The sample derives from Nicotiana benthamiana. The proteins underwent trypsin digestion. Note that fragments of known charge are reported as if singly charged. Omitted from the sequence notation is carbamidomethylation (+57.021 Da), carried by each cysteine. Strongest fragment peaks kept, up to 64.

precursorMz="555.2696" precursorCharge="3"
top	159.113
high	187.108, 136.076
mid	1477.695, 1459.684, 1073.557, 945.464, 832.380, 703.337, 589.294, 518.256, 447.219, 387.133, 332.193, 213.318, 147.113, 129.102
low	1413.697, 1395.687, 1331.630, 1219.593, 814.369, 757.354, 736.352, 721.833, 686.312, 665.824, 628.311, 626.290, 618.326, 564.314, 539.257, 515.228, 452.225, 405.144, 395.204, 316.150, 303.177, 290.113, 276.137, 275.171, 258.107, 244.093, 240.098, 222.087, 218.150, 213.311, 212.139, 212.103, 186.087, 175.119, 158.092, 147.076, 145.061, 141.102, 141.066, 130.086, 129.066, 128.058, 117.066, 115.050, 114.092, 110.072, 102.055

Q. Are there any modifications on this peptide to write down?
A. Yes. Present: oxidation on M5.

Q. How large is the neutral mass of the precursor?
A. 1662.787 Da. Working: subtract the proton mass 1.00728 from the m/z, then multiply by 3.

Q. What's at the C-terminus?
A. K, lysine.

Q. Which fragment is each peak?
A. 102.055 [imm(E)]; 115.050 [int. GG]; 129.066 [int. GA]; 129.102 [y1-H2O]; 130.086 [y1-NH3]; 147.113 [y1]; 158.092 [int. NA-CO]; 159.113 [a2]; 186.087 [int. NA]; 187.108 [b2]; 218.150 [y2]; 240.098 [int. EQ-H2O]; 244.093 [int. EN]; 258.107 [int. EQ]; 275.171 [y3]; 276.137 [int. M[+15.9949]K]; 316.150 [b3]; 332.193 [y4]; 387.133 [int. EQM[+15.9949]-H2O]; 405.144 [int. EQM[+15.9949]]; 447.219 [y5]; 518.256 [y6]; 589.294 [y7]; 665.824 [y13-H2O^2+]; 686.312 [y8-NH3]; 703.337 [y8]; 814.369 [y9-H2O]; 832.380 [y9]; 945.464 [y10]; 1073.557 [y11]; 1331.630 [y13-NH3]; 1413.697 [y14-CH4SO]; 1459.684 [y14-H2O]; 1477.695 [y14]

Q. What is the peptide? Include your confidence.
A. SVEQM[+15.9949]KLENAADGGAK (confident)